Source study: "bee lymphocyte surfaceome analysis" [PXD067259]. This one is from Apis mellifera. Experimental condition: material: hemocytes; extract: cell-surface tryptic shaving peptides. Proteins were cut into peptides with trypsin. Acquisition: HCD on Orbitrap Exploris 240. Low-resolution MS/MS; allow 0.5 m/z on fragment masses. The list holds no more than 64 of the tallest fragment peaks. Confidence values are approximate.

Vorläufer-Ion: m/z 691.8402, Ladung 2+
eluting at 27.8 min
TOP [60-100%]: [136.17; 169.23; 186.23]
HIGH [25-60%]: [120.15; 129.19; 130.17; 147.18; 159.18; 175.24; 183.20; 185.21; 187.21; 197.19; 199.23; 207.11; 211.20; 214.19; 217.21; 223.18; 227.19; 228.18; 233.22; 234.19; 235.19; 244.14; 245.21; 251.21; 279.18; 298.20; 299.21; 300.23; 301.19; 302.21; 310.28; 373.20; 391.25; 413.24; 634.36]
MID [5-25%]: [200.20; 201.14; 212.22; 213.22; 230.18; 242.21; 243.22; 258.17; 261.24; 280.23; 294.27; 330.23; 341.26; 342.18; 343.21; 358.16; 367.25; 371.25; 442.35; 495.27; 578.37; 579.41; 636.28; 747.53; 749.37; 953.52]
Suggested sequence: YDGYHIVGSPFK
Match confidence: secure
Monoisotopic mass: 1381.6667 Da
Explained intensity: 21%
Cleavages seen: 6 of 11
Observed mass: 1381.666 Da
Residues the ladder does not order: Y1-D2, G3-H5, V7-S9
Fragment assignments: 120.15 (Imm-F) | 147.18 (y1) | 251.21 (a2) | 129.19 (y1-H2O) | 391.25 (y3) | 279.18 (b2) | 634.36 (y6) | 373.20 (y3-H2O) | 636.28 (b5) | 747.53 (y7) | 294.27 (y2) | 749.37 (b6) | 261.24 (b2-H2O)